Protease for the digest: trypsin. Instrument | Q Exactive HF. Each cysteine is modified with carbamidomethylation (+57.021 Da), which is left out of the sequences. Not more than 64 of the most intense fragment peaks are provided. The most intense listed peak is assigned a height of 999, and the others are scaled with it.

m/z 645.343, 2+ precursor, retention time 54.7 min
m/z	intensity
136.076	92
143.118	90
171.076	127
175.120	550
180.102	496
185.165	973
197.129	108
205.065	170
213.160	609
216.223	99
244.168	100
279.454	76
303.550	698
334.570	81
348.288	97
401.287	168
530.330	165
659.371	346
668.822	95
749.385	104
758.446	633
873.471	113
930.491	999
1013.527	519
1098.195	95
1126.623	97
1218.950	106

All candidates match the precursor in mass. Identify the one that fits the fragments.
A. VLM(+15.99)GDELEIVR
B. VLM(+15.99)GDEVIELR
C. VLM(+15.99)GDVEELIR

Select C (VLM(+15.99)GDVEELIR). Matching the b and y ions to the spectrum gives 5 for A, 6 for B and 8 for C.

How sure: 0.99
Explained peaks:
- 175.120: y1
- 185.165: a2
- 205.065: int. M(+15.99)G
- 213.160: b2
- 401.287: y3
- 530.330: y4
- 659.371: y5
- 758.446: y6
- 873.471: y7
- 930.491: y8
- 1013.527: y9-CH4SO